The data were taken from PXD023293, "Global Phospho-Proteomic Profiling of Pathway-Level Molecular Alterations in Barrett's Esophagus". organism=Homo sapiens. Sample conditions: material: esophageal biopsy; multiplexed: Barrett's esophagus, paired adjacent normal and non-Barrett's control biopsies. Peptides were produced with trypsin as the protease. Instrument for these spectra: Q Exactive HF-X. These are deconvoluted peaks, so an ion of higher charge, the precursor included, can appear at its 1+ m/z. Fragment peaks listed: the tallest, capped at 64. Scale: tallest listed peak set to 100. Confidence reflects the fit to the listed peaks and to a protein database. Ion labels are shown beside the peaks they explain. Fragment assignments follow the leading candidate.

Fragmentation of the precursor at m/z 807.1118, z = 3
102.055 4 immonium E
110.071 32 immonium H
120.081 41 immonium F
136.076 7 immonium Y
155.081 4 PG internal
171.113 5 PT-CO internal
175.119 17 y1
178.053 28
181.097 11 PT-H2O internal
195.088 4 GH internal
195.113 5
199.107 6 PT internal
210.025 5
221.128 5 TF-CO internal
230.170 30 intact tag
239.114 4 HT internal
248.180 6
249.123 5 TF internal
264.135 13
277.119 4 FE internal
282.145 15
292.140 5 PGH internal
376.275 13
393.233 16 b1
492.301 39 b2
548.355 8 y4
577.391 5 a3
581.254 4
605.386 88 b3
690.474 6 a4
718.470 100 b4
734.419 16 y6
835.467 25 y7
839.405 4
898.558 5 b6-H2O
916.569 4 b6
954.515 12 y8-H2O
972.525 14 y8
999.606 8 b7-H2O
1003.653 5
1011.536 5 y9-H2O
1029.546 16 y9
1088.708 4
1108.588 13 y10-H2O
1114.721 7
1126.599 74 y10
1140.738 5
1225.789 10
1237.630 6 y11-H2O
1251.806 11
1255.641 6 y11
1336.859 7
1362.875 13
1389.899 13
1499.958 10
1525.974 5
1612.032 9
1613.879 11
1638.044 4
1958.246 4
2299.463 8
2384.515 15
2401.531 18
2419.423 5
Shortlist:
- [TMT6plex]-YVIIPTTFEPGHTGEFLLR | 0.99
Modifications: a TMT 6/10/11-plex tag on the N-terminus
Elemental formula: C112[13C]4H176N25[15N]O30
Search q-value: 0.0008
From protein: Calpain-5 (CAPN5, O15484)
Protein's organism: Homo sapiens
Residues the ladder does not order: P5-T6, T7-F8, G14-E15, F16-L18